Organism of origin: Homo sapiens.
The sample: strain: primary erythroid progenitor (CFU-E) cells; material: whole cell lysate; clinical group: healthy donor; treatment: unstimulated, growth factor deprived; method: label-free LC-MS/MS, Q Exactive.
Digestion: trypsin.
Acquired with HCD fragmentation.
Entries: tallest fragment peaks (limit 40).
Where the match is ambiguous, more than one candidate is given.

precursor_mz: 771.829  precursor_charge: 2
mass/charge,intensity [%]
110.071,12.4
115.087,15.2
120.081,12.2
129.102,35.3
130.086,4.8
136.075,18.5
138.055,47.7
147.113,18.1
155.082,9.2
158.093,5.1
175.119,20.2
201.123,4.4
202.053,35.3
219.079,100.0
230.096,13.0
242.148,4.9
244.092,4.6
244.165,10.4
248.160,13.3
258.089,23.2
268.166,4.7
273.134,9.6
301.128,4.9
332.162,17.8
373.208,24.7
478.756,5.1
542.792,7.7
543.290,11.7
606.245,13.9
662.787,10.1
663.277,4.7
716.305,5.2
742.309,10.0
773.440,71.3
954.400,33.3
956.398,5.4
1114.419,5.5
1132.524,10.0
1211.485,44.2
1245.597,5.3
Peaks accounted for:
147.11	y1 +K
248.16	y2 +T
954.40	y8
1211.49	y10 +PC[+57.0215]
606.25	y10^2+
662.79	y11^2+ +L
219.08	b2 +AM[+15.9949]
332.16	b3 +L
129.10	y1-H2O
130.09	y1-NH3
155.08	b2-CH4SO
268.17	b3-CH4SO
136.08	Imm-Y
Likeliest peptide: AM[+15.9949]LPC[+57.0215]PDYDTDTK
Reliability: very high
Mods: oxidation on M2 and carbamidomethylation on C5
Monoisotopic mass: 1541.6378 Da
Cleavages seen: 5 of 12
Species: Homo sapiens